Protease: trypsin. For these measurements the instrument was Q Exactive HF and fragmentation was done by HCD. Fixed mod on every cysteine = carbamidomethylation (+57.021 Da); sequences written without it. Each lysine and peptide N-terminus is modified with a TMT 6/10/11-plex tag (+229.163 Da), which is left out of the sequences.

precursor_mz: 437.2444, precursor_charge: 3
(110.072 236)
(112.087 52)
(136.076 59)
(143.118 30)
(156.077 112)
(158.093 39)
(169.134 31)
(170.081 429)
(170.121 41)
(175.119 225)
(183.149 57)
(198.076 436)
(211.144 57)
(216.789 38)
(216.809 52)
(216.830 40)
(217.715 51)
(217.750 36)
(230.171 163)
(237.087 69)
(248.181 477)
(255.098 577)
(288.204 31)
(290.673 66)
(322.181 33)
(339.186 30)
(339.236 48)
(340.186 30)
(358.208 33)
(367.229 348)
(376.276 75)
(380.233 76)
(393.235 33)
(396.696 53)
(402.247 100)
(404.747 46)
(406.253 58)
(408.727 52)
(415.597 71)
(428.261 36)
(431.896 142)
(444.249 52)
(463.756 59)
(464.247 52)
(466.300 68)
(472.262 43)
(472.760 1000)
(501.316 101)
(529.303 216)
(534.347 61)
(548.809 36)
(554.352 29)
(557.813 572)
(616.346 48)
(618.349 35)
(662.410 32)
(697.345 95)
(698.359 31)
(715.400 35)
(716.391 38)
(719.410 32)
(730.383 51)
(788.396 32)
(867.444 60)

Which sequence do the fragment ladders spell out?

With a charge of 3+, the precursor at m/z 437.2444 amounts to 1308.711 Da as a neutral molecule.

y ladder as read from the C-terminus, with water plus a proton (19.018) as the base:
y1 175.119: +156.101 = R
y2 288.204: +113.085 = L/I
y3 402.247: +114.043 = N
y4 501.316: +99.069 = V
y5 616.346: +115.030 = D
y6 730.383: +114.037 = N
Subtract the last y ion from the whole peptide (MH+): 579.34 = an unresolved gap

Series: b; read from: N-terminus; start: a proton (1.007):
b1 367.229: +366.222 = H with the terminal +229.16
b2 466.300: +99.071 = V

Given the precursor mass, the b ion at 466.300 and the y ion at 730.383 break bonds that are 114.04 apart: N

The spectrum is assigned to HVNNDVNLR, calculated mass 1308.710 Da. Note that the steps do not separate L from I.

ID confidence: 99%
Fragment annotation: 110.072 [H immonium], 112.087 [R-17 immonium], 158.093 [y1-17], 175.119 [y1], 230.171 [cleaved tag], 288.204 [y2], 290.673 [b3^2], 339.186 [b4-17^2], 339.236 [a1], 367.229 [b1], 396.696 [b5-17^2], 402.247 [y3], 466.300 [b2], 501.316 [y4], 616.346 [y5], 730.383 [y6]